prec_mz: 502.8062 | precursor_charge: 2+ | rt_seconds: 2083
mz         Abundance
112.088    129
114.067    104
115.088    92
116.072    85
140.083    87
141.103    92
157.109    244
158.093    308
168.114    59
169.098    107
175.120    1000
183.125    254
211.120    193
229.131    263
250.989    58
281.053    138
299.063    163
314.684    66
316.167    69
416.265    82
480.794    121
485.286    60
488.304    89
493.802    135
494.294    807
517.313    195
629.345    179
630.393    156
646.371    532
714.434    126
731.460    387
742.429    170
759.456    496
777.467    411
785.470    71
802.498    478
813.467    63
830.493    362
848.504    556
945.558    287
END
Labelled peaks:
112.088	immonium R-NH3
157.109	y1-H2O
158.093	y1-NH3
175.120	y1
211.120	b2-NH3
229.131	y2-NH3
314.684	b6-H2O^2
416.265	y4
488.304	b4
493.802	prec-H2O^2
494.294	prec-NH3^2
517.313	y5
629.345	b6-NH3
630.393	y6
646.371	b6
731.460	a7
742.429	b7-NH3
759.456	b7
777.467	y7
802.498	a8
813.467	b8-NH3
830.493	b8
848.504	y8
Suggested sequence: RAFLTGLAR
Est. probability: 0.99
Formula: C45H77N15O11
Monoisotopic mass: 1003.5927 Da
Mass error: +5.1 ppm
Protein: DNA-directed DNA/RNA polymerase mu (POLM, Q9NP87)
Location: 44-52
Organism: Homo sapiens
Precursor neutral mass: 1003.598 Da
Order taken from the database: none

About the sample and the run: Taxon: Homo sapiens. The protease here was trypsin. How were the ions fragmented? By HCD.